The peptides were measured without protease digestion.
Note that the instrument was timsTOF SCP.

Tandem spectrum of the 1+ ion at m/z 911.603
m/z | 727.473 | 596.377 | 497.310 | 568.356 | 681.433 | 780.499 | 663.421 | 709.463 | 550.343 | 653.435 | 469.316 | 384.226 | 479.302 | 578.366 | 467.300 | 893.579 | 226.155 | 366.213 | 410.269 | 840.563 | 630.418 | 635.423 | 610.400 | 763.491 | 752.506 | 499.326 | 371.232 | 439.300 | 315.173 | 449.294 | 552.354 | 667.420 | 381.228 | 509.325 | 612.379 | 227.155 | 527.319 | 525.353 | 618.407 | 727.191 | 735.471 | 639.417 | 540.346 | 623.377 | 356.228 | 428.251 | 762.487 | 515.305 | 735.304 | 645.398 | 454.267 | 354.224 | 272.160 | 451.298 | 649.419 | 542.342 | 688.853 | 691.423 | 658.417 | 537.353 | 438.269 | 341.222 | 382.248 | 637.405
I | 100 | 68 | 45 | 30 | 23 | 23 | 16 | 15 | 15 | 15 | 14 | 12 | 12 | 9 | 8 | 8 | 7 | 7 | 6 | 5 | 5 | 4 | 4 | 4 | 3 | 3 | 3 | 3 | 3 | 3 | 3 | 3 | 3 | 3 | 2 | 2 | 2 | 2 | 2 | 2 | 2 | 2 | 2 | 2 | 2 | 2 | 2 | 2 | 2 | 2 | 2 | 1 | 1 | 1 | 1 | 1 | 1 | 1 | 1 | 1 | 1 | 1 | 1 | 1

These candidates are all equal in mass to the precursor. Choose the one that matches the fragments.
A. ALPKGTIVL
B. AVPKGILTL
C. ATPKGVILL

A, ALPKGTIVL. In terms of matched b and y ions, the counts are 8 for A, 2 for B and 3 for C.

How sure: 99%
Fragment ions: 226.16 -> internal PK | 227.16 -> internal PK isotope | 272.16 -> internal GTI | 371.23 -> internal GTIV | 384.23 -> internal PKGT | 410.27 -> b4 | 439.30 -> a5 | 449.29 -> b5-H2O | 467.30 -> b5 | 497.31 -> internal PKGTI | 540.35 -> a6 | 550.34 -> b6-H2O | 568.36 -> b6 | 596.38 -> internal PKGTIV | 630.42 -> y6 | 653.44 -> a7 | 663.42 -> b7-H2O | 681.43 -> b7 | 709.46 -> y7-H2O | 727.47 -> y7 | 752.51 -> a8 | 762.49 -> b8-H2O | 780.50 -> b8 | 840.56 -> y8 | 893.58 -> parent-H2O